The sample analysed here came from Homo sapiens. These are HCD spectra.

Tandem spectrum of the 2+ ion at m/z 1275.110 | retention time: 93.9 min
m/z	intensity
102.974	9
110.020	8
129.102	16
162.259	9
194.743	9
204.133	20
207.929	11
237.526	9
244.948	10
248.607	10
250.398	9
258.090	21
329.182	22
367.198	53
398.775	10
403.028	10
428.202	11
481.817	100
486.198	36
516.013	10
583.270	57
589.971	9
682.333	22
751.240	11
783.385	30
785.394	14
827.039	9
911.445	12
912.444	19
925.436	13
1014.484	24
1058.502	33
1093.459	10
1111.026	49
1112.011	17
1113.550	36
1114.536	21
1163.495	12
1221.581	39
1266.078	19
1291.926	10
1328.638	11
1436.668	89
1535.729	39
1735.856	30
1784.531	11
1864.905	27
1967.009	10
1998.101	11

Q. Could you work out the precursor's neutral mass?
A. Taking the proton mass 1.00728 off the m/z and then multiplying by 2 gives 2548.205 Da.

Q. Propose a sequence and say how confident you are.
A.
1) AKEPC(+57.02)VESLVSQYFQTVTDYGK: 0.99

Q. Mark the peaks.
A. y2 (204.133), y3 (367.198), y5 (583.270), y6 (682.333), y7 (783.385), y8 (911.445), y9 (1058.502), y10 (1221.581), y12 (1436.668), y13 (1535.729), y15 (1735.856), y16 (1864.905), y19++ (1111.026), b3 (329.182), b9 (1014.484), b10 (1113.550), b12 (1328.638), y1-H2O (129.102), b16-H2O++ (925.436), int PC(+57.02) (258.090), int EPC(+57.02)V (486.198)

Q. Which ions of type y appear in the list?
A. y2, y3, y5, y6, y7, y8, y9, y10, y12, y13, y15, y16 and y19.